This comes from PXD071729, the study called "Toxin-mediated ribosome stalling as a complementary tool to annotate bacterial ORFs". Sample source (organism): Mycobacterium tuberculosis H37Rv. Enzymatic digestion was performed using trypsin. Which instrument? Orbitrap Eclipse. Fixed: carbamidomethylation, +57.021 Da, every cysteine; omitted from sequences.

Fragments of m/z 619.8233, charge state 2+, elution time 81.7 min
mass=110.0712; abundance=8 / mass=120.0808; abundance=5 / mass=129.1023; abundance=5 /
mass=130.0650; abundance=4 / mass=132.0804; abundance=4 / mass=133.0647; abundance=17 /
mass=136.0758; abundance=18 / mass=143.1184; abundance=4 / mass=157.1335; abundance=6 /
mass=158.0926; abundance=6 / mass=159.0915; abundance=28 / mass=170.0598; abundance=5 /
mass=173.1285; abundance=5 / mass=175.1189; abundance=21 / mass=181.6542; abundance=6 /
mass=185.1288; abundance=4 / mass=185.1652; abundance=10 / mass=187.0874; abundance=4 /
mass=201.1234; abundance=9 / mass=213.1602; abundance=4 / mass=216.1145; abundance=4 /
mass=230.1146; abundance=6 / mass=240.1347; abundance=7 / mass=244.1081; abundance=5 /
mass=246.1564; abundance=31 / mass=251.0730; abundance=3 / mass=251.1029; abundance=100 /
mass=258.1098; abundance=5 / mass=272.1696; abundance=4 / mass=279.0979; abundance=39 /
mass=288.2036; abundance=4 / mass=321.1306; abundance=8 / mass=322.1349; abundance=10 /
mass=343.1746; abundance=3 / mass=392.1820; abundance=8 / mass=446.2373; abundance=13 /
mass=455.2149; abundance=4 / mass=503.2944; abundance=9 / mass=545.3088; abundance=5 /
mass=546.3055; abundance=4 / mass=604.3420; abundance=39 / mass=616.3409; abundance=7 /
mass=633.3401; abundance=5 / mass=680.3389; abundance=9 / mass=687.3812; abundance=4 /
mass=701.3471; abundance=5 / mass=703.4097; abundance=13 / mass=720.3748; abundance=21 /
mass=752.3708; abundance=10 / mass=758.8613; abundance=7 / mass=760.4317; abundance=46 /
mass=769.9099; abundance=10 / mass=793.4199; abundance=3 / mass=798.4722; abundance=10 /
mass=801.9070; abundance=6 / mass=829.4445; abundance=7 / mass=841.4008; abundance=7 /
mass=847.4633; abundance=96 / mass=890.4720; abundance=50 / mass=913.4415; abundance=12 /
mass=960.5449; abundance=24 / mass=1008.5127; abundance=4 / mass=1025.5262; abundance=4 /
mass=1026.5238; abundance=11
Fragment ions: a_2 251.1029; y_8 847.4633; y_7 760.4317; y_5 604.3420; b_2 279.0979; y_9 960.5449; y_1 175.1189; imm. Y 136.0758; y_6 703.4097; y_4 503.2944; LS internal 201.1234; b_3 392.1820; y_1-17 158.0926; LS-28 internal 173.1285; y_2 288.2036
Best hit: DYLSGVTSQLR, very strong, 99%
PTMs: none
Molecular formula: C53H87N15O19
Monoisotopic mass: 1237.6303 Da
Error: +1.4 ppm
Explained intensity: 51%
Bonds covered: 8 of 10
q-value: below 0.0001
From protein: Sec-independent protein translocase protein TatB (tatB, P9WG99)
Taxon: Mycobacterium tuberculosis
Order taken from the database: D1-Y2, S8-Q9
Likely interfering peptide: VGWNASDTHPLTFADAR, charge 3, m/z 619.97; its peaks: y_2 246.1564; b_3 343.1746; y_6 680.3389; y_7 793.4199; y_8 890.4720